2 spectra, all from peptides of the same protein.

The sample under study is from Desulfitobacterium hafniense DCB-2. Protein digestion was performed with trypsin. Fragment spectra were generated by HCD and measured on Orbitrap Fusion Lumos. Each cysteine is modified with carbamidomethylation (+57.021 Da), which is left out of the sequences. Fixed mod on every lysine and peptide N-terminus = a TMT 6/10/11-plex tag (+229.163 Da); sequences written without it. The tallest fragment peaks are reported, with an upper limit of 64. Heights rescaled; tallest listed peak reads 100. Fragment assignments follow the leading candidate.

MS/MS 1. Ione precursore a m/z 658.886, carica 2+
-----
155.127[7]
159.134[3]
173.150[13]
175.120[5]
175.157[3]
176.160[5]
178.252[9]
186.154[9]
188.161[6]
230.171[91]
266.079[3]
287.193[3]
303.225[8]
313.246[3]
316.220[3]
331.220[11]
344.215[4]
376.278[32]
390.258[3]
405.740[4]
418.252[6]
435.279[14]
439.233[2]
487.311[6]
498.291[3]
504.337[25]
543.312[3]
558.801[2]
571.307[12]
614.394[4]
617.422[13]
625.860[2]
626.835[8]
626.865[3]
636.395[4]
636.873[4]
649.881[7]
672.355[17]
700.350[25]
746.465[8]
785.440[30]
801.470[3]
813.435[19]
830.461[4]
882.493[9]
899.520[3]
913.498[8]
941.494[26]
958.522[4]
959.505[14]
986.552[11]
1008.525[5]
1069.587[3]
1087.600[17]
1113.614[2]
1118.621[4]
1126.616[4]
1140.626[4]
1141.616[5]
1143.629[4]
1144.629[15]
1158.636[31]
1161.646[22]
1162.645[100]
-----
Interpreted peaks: 230.171 [tag ion], 303.225 [a1], 331.220 [b1], 376.278 [y1], 390.258 [a2], 418.252 [b2], 487.311 [y2-NH3], 504.337 [y2], 543.312 [a3], 571.307 [b3], 617.422 [y3], 649.881 [precursor-H2O++], 672.355 [a4], 700.350 [b4], 746.465 [y4], 785.440 [a5], 813.435 [b5], 882.493 [y5-NH3], 899.520 [y5], 913.498 [a6], 941.494 [b6], 986.552 [y6]
Sequence: TSH[Oxidation]EIQK - fairly high, 90%

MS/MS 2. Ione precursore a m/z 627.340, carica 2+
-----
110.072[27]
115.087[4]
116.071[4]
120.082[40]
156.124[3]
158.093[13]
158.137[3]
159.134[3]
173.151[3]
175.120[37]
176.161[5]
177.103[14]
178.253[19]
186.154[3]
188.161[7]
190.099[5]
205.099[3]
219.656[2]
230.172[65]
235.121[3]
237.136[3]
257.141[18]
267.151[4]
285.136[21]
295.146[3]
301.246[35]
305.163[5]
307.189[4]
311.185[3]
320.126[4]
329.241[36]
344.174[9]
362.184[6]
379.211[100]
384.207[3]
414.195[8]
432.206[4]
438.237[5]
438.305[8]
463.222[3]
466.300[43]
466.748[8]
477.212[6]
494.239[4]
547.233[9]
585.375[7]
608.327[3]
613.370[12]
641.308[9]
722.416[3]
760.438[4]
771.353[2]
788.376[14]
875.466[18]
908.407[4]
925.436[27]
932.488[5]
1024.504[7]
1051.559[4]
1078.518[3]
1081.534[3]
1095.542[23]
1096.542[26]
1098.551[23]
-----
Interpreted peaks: 110.072 [imm H], 120.082 [imm F], 158.093 [y1-NH3], 175.120 [y1], 177.103 [int. GF-CO], 205.099 [int. GF], 230.172 [tag ion], 257.141 [int. HF-CO], 267.151 [int. FF-CO], 285.136 [int. HF], 295.146 [int. FF], 301.246 [a1], 305.163 [y2-NH3], 320.126 [int. FDG], 329.241 [b1], 362.184 [y3-NH3], 379.211 [y3], 432.206 [int. HFF], 438.237 [b5++], 438.305 [a2], 463.222 [y7++], 466.300 [b2], 466.748 [b6++], 477.212 [y4-NH3], 494.239 [y4], 547.233 [int. HFFD], 585.375 [a3], 613.370 [b3], 641.308 [y5], 760.438 [b4], 771.353 [y6-NH3], 788.376 [y6], 875.466 [b5], 908.407 [y7-NH3], 925.436 [y7], 932.488 [b6]
Sequence: VHFFDGFR - high, 99%

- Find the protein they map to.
  Pyruvate:ferredoxin oxidoreductase (Dhaf_0054, B8FY18).

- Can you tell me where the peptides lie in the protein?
  VHFFDGFR (167-174), TSHEIQK (175-181).

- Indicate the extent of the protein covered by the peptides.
  Residues covered: 15; residues in the protein: 1176; coverage: 1%.